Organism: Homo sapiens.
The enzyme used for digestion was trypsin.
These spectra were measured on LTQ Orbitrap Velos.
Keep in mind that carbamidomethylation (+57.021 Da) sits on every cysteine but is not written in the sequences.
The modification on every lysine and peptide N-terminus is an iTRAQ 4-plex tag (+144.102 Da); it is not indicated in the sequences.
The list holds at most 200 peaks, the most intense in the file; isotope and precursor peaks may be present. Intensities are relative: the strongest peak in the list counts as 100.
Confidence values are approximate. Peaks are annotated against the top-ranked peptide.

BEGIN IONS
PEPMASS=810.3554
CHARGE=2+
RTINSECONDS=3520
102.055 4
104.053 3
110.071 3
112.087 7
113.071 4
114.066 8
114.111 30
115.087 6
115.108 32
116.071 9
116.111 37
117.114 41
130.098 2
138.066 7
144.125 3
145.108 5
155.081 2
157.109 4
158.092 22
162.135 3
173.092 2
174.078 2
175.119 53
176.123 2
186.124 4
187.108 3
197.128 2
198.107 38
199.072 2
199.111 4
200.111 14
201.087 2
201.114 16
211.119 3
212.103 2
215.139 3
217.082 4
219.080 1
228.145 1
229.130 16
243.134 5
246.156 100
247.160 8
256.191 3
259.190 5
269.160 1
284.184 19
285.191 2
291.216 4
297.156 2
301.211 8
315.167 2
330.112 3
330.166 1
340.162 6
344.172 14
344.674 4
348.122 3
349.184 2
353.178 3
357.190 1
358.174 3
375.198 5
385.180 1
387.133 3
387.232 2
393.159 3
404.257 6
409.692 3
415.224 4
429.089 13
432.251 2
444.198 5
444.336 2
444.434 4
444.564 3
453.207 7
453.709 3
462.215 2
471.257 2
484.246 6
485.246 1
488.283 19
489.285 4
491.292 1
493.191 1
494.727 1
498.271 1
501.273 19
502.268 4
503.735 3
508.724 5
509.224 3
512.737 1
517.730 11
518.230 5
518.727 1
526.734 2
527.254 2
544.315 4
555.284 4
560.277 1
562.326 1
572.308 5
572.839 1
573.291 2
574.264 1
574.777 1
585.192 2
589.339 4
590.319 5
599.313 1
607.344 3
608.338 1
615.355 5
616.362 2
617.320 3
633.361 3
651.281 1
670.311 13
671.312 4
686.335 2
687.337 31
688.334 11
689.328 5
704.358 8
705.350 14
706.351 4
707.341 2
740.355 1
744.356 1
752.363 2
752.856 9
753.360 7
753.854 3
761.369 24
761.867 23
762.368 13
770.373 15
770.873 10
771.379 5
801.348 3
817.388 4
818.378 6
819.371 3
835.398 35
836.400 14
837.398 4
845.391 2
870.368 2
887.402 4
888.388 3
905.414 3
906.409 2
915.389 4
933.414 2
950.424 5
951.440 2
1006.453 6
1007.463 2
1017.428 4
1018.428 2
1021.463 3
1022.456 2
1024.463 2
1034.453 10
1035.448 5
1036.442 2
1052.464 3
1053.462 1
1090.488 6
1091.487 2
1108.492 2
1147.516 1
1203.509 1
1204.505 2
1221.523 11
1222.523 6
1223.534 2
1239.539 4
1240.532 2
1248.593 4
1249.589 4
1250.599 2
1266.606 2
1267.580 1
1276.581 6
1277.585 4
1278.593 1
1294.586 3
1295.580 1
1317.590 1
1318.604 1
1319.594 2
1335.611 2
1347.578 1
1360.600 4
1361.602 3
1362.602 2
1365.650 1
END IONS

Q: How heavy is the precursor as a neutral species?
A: First m/z − 1.00728, then × 2: 1618.696 Da.

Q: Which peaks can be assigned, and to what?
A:
102.055  E immonium
104.053  M immonium
112.087  R-NH3 immonium
114.111  reporter ion
115.108  reporter ion
116.111  reporter ion
117.114  reporter ion
145.108  cleaved tag
157.109  y1-H2O
158.092  y1-NH3
173.092  EA-CO internal
175.119  y1
176.123  y1 13C
199.072  SE-H2O internal
201.087  EA internal
215.139  EI-CO internal
217.082  SE internal
219.080  MS internal
228.145  y2-H2O
229.130  y2-NH3
243.134  EI internal
246.156  y2
247.160  y2 13C
301.211  b1
330.112  MSE-H2O internal
330.166  SEI internal
344.172  y6-NH3(2+)
344.674  y6-NH3(2+) 13C
348.122  MSE internal
357.190  y3-H2O
358.174  y3-NH3
375.198  y3
404.257  a2
409.692  b6-H3PO4(2+)
415.224  b2-NH3
432.251  b2
453.207  b7-H3PO4(2+)
453.709  b7-H3PO4(2+) 13C
471.257  y4-NH3
488.283  y4
489.285  y4 13C
493.191  b7-H2O(2+)
501.273  b3-H3PO4
502.268  b3-H3PO4 13C
517.730  b8-H3PO4(2+)
518.230  b8-H3PO4(2+) 13C
518.727  b8-H3PO4(2+) 13C2
572.308  b4-H3PO4
599.313  y5-H2O
617.320  y5
687.337  b5-H3PO4
688.334  b5-H3PO4 13C
689.328  b5-H3PO4 13C2
704.358  y6
761.369  precursor-H3PO4(2+)
761.867  precursor-H3PO4(2+) 13C
762.368  precursor-H3PO4(2+) 13C2
801.348  precursor-H2O(2+)
817.388  y7-H2O
818.378  b6-H3PO4
819.371  b6-H3PO4 13C
835.398  y7
836.400  y7 13C
837.398  y7 13C2
905.414  b7-H3PO4
906.409  b7-H3PO4 13C
950.424  y8
951.440  y8 13C
1021.463  y9
1022.456  y9 13C
1034.453  b8-H3PO4
1035.448  b8-H3PO4 13C
1036.442  b8-H3PO4 13C2
1090.488  y10-H3PO4
1091.487  y10-H3PO4 13C
1221.523  y11-H3PO4
1222.523  y11-H3PO4 13C
1223.534  y11-H3PO4 13C2
1276.581  b10-H3PO4
1277.585  b10-H3PO4 13C
1278.593  b10-H3PO4 13C2

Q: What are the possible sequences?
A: RMS(ph)ADMSEIEAR (confidence 99%)

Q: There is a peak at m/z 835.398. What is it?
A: The signal at m/z 835.398 corresponds to y7, namely the last 7 residues (MSEIEAR), charge 1+.

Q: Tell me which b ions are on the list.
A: b1 and b2.